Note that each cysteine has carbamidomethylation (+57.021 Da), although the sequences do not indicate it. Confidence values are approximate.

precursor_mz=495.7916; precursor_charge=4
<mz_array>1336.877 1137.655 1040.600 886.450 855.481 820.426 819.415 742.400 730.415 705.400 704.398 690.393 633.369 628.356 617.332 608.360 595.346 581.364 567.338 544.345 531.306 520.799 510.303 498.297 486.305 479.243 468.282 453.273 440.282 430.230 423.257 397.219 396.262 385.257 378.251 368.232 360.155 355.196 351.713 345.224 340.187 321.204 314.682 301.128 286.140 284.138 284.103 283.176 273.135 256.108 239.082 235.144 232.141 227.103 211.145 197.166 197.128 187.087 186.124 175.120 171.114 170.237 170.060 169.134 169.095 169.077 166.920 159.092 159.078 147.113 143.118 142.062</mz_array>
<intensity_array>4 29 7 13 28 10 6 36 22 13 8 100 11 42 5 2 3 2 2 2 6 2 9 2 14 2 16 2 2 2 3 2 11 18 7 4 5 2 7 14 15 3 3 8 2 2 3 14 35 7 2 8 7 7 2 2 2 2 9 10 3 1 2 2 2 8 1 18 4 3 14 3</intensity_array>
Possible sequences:
  YVKPELLPGKINPWIGR 99%
Modified residues: none | Molecular formula: C95H150N24O22 | Theoretical neutral mass: 1979.1357 Da | Precursor error: +0.8 ppm | Explained intensity: 45% | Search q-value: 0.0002 | Protein match: Heat shock protein Hsp88 (BJF96_g2480, A0A2J8CB36) | Taxon: Verticillium dahliae | Order not shown by the fragments: Y1-P4, G9-K10
Ion assignments: y1 = 175.120; y2 = 232.141; y3 = 345.224; y4 = 531.306; y5 = 628.356; y5++ = 314.682; y6 = 742.400; y7 = 855.481; y9 = 1040.600; y9++ = 520.799; y10 = 1137.655; y13+++ = 498.297; b5 = 617.332; b6 = 730.415; a2 = 235.144; internal PGK = 283.176; internal PEL = 340.187; internal KPE = 355.196; internal LPGK = 396.262; internal PELL = 453.273; internal KPEL = 468.282; internal PGKIN = 510.303; imm W = 159.092

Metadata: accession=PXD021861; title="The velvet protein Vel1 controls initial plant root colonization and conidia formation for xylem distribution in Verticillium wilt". Sample from Verticillium dahliae JR2. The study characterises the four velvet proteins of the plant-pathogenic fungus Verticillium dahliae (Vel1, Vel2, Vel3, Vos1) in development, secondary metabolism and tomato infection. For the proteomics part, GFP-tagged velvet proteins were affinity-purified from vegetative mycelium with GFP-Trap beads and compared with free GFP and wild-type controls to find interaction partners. Digestion protease: trypsin. Recorded on Q Exactive HF. Peaks come from MaxQuant's processed lists, in which most multiply charged fragments are given as 1+.